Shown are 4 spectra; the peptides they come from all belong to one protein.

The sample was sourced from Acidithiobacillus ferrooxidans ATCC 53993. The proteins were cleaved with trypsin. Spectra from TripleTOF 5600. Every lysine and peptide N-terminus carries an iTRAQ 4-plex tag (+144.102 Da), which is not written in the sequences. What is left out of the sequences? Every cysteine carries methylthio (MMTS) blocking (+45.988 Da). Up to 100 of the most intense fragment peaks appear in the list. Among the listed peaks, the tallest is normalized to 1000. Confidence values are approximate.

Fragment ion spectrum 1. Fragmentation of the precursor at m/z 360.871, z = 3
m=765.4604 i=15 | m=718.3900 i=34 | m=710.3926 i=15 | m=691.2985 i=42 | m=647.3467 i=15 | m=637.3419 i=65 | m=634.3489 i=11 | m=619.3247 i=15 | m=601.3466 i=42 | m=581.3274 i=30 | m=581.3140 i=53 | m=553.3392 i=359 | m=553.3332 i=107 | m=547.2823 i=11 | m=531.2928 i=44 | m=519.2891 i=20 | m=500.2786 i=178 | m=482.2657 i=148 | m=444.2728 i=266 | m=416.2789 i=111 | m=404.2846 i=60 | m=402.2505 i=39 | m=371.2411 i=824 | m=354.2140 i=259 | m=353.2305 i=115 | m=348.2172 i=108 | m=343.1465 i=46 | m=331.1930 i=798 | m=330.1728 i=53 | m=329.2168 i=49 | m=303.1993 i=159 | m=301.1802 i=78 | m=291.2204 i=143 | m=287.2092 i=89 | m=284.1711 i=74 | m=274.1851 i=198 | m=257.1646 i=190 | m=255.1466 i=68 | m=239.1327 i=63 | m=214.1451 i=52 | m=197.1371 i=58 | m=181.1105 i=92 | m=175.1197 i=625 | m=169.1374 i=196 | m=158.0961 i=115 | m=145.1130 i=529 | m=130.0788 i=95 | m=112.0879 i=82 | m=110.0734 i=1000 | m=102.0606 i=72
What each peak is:
H immonium: 110.0734
R-NH3 immonium: 112.0879
y1+: 175.1197
y2-NH3+: 257.1646
y2+: 274.1851
a1+: 303.1993
b1+: 331.1930
y3-H2O+: 353.2305
y3-NH3+: 354.2140
y3+: 371.2411
a2+: 416.2789
b2+: 444.2728
y4-H2O+: 482.2657
y4+: 500.2786
a3+: 553.3392
b3+: 581.3274
y5-H2O+: 619.3247
y5+: 637.3419
Sequence: WIHEPVR (0.99)

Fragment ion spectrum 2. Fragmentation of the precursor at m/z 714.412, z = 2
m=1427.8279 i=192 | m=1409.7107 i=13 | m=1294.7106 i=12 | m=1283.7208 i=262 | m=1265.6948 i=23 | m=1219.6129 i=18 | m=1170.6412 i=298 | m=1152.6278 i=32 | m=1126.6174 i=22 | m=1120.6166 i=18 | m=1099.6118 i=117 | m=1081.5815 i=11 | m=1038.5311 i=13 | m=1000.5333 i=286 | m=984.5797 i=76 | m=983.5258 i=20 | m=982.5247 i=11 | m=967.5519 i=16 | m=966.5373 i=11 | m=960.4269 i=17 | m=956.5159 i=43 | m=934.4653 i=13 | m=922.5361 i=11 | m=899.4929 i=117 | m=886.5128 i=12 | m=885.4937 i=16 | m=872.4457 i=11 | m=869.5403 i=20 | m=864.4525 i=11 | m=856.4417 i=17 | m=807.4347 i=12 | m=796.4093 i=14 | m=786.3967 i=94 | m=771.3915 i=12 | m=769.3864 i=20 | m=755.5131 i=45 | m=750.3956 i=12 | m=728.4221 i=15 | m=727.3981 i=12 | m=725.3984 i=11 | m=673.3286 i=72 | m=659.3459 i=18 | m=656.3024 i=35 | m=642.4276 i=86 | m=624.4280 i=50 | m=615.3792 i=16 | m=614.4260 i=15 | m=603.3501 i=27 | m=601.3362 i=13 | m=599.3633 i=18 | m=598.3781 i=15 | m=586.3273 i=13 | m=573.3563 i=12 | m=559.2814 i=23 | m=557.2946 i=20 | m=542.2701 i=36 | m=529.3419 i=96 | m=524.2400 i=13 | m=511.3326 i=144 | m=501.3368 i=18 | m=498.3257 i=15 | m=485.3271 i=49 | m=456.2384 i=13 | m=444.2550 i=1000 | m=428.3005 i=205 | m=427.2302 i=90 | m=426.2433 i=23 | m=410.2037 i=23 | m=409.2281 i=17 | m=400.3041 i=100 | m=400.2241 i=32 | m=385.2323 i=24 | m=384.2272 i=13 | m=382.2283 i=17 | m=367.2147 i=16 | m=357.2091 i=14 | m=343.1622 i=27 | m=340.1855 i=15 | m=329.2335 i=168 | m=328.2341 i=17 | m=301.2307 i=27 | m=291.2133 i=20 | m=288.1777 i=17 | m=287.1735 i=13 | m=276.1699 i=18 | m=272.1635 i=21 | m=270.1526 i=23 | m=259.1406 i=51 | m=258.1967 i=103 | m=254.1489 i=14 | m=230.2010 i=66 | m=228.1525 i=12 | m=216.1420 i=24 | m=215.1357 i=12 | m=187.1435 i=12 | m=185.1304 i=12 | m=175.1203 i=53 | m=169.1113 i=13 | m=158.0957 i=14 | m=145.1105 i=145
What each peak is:
cleaved tag: 145.1105
y1+: 175.1203
a1+: 230.2010
b1+: 258.1967
y2-NH3+: 259.1406
y2+: 276.1699
a2+: 301.2307
b2+: 329.2335
LND internal: 343.1622
a3+: 400.3041
y4-H2O+: 426.2433
y4-NH3+: 427.2302
b3+: 428.3005
y4+: 444.2550
b4-H2O+: 511.3326
b4+: 529.3419
y5+: 559.2814
b5-H2O+: 624.4280
b5+: 642.4276
y6-NH3+: 656.3024
y6+: 673.3286
b6+: 755.5131
y7-NH3+: 769.3864
y7+: 786.3967
b7+: 869.5403
y8+: 899.4929
b8-NH3+: 967.5519
y9-H2O+: 982.5247
y9-NH3+: 983.5258
b8+: 984.5797
y9+: 1000.5333
y10-H2O+: 1081.5815
y10+: 1099.6118
y11-H2O+: 1152.6278
y11+: 1170.6412
precursor+: 1427.8279
Sequence: IAVTLLNDPATR (0.99)

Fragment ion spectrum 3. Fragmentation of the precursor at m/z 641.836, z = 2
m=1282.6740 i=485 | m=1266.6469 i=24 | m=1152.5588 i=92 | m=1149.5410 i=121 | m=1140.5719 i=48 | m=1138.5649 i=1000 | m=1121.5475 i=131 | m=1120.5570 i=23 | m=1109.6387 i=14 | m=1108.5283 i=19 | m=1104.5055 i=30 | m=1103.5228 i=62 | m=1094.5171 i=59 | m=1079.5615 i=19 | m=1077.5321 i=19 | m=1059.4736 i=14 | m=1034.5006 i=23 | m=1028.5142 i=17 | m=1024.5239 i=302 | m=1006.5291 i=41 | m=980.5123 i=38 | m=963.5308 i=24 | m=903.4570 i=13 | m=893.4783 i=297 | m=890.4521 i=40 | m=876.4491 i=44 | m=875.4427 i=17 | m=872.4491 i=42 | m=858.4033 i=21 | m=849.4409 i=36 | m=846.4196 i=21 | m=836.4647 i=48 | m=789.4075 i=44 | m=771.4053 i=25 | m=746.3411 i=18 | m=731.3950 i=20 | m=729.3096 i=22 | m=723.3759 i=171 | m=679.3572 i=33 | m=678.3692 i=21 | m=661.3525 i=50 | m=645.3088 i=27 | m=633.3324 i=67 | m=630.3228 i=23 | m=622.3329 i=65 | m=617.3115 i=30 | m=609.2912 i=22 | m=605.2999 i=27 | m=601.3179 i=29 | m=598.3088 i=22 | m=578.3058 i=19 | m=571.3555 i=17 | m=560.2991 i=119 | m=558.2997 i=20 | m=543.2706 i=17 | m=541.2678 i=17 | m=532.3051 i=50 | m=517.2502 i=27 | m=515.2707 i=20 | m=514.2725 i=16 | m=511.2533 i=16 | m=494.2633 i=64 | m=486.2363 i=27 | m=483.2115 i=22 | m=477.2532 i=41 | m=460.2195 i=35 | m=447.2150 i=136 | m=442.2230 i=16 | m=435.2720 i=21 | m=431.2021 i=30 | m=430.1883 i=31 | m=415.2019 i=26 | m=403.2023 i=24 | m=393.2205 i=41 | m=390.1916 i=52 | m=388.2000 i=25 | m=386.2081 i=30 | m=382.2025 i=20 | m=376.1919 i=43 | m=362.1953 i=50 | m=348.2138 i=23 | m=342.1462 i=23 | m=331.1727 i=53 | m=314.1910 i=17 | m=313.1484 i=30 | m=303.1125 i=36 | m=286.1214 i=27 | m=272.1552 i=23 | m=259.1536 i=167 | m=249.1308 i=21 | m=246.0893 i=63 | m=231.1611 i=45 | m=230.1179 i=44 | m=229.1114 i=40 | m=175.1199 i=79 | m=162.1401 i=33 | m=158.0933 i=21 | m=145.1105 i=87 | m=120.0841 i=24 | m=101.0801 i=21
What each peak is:
cleaved tag: 145.1105
y1-NH3+: 158.0933
y1+: 175.1199
a1+: 231.1611
b1+: 259.1536
y6++: 362.1953
y3-NH3+: 376.1919
b2+: 390.1916
y3+: 393.2205
MGLT internal: 403.2023
b3-NH3+: 430.1883
b3+: 447.2150
y4-NH3+: 477.2532
y4+: 494.2633
a4+: 532.3051
b4-NH3+: 543.2706
b4+: 560.2991
y5-NH3+: 605.2999
y5+: 622.3329
precursor-NH3++: 633.3324
b5+: 661.3525
y6+: 723.3759
b6-H2O+: 771.4053
b6+: 789.4075
y7+: 836.4647
b7-H2O+: 872.4491
y8-NH3+: 876.4491
b7+: 890.4521
y8+: 893.4783
y9-H2O+: 1006.5291
y9+: 1024.5239
precursor+: 1282.6740
Sequence: NMGLTQTFAR (0.99)

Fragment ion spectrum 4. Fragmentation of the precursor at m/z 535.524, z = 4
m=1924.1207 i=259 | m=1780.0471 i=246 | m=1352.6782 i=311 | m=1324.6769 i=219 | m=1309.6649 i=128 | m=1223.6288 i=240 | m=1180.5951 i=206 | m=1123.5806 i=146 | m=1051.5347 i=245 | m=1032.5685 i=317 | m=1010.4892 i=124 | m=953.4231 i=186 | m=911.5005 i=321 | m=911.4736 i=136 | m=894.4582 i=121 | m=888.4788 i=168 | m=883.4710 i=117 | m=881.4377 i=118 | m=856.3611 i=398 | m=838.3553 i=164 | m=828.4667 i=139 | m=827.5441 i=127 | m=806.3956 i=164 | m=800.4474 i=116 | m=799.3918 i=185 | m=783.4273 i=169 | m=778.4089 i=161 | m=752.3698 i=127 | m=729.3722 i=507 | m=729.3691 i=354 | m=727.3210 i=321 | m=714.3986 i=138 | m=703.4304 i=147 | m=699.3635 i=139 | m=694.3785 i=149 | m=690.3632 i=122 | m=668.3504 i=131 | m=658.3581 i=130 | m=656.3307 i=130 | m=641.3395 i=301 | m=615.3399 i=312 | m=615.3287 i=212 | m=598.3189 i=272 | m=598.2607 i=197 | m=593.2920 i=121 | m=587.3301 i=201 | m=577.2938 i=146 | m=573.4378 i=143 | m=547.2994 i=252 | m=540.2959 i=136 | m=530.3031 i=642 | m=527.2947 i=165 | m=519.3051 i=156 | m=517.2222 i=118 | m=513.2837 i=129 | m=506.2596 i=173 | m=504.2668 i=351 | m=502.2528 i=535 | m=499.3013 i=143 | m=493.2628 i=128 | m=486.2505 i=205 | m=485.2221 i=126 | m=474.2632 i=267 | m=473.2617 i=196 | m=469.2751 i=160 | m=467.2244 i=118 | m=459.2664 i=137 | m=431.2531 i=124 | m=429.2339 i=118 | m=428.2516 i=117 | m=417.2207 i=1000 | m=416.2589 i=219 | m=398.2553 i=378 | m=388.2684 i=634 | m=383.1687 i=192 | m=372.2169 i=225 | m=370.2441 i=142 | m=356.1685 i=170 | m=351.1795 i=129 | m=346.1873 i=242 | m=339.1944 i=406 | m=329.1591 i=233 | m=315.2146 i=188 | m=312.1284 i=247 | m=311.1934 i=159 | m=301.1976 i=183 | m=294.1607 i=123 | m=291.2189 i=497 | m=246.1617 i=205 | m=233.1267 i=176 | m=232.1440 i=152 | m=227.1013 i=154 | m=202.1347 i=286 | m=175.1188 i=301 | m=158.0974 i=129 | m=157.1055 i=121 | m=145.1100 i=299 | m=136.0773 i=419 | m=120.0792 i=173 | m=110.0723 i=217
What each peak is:
Y immonium: 136.0773
cleaved tag: 145.1100
y1+: 175.1188
b1+: 202.1347
y2+: 232.1440
b2+: 315.2146
y3-NH3+: 329.1591
y3+: 346.1873
a3+: 388.2684
b3-H2O+: 398.2553
b3+: 416.2589
y4+: 417.2207
TMPR internal: 486.2505
y5-NH3+: 513.2837
a4+: 519.3051
y5+: 530.3031
b4+: 547.2994
y6-NH3+: 641.3395
y6+: 658.3581
b6-NH3+: 783.4273
b6+: 800.4474
b9+: 1223.6288
a10+: 1324.6769
b10+: 1352.6782
Sequence: GLTMPRPYYEEQIANGR (0.99)

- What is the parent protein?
  Probable inorganic carbon transporter subunit DabA (dabA, B5ERS0).

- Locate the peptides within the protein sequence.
  GLTMPRPYYEEQIANGR (61-77), NMGLTQTFAR (505-514), IAVTLLNDPATR (550-561), WIHEPVR (764-770).

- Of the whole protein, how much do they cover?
  The peptides cover 46 of the 825 residues, i.e. 6%.